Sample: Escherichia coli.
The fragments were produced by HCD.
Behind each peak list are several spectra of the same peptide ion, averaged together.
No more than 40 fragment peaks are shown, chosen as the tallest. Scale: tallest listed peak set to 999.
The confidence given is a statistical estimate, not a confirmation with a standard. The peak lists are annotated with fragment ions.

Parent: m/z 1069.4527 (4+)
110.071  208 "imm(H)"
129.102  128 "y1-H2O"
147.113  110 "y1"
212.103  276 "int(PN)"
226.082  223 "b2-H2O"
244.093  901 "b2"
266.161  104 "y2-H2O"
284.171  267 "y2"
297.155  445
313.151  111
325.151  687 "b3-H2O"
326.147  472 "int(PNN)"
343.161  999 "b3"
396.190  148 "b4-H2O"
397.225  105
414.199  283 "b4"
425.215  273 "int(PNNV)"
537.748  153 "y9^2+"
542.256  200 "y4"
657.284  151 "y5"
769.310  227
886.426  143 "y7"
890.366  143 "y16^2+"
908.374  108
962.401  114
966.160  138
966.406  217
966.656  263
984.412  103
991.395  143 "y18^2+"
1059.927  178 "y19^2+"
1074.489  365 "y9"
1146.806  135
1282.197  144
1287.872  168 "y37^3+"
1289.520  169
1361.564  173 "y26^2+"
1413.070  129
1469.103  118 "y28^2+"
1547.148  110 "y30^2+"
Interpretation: ENVAPNNVDNN[Deamidated]GVNTGSGGTMLHSDGSSMNNDGMTKDEEHK
Posterior probability: 0.55
Other contenders: ENVAPNN[Deamidated]VDNNGVNTGSGGTMLHSDGSSMNNDGMTKDEEHK [0.10]; ENVAPN[Deamidated]NVDNNGVNTGSGGTMLHSDGSSMNNDGMTKDEEHK [0.10]; ENVAPNNVDN[Deamidated]NGVNTGSGGTMLHSDGSSMNNDGMTKDEEHK [0.10]
Localization is not certain.
Protein: Uncharacterized protein YbgS (ybgS, P0AAV6)
Location: 51-91
Species: Escherichia coli